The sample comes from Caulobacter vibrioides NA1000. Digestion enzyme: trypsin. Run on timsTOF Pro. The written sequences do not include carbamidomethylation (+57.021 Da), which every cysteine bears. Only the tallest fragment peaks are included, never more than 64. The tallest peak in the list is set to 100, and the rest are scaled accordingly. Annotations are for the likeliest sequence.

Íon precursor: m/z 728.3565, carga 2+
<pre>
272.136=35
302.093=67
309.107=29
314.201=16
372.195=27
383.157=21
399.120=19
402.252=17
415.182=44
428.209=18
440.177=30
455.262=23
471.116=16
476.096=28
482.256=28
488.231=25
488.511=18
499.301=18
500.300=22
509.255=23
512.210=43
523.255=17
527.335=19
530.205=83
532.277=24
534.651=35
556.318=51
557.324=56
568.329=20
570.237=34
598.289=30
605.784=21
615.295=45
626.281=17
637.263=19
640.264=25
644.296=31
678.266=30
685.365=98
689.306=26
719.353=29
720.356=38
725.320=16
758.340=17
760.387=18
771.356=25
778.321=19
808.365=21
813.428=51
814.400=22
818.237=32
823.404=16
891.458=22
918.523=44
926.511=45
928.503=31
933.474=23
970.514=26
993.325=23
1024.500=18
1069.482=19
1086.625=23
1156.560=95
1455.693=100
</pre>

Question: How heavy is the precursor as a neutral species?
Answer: Mass (neutral) 1454.698 Da, computed as (m/z − 1.00728) × 2.

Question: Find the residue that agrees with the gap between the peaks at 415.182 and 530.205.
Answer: Delta = 115.023; match: aspartate (D) (residue mass 115.027).

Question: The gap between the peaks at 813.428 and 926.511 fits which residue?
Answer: With a residue mass of 113.084, leucine or isoleucine (L/I) matches the gap of 113.083.

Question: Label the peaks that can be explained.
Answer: 415.182 is b4 | 499.301 is y5 | 530.205 is b5 | 556.318 is y6 | 605.784 is y12-NH3^2 | 685.365 is y7 | 719.353 is p-H2O^2 | 771.356 is b7 | 813.428 is y8 | 926.511 is y9 | 1024.500 is y10-NH3 | 1156.560 is y11

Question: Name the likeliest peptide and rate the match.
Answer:
  LDADDLQQ[Deamidated]GGPAVR (99%)

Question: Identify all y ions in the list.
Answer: y5, y6, y7, y8, y9 and y11.